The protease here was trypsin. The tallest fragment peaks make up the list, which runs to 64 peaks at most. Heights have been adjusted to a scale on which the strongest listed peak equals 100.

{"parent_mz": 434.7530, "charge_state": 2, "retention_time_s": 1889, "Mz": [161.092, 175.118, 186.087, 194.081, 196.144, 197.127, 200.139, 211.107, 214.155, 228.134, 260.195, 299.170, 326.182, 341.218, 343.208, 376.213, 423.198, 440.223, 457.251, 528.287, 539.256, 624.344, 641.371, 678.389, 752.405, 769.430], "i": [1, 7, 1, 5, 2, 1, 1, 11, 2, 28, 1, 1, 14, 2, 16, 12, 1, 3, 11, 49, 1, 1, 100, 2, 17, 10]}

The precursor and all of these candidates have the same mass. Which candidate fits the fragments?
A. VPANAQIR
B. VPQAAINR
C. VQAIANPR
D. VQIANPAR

Result: D, VQIANPAR. Matches among the b and y ions: 3 for A, 3 for B, 6 for C and 8 for D.

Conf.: 0.99
Annotation: y6 641.371, y5 528.287, b2 228.134, y7-NH3 752.405, y3 343.208, y3-NH3 326.182, y4 457.251, b2-NH3 211.107, y7 769.430, y1 175.118, y4-NH3 440.223, b3 341.218, int(IAN) 299.170, y6-NH3 624.344, a2 200.139, int(AN) 186.087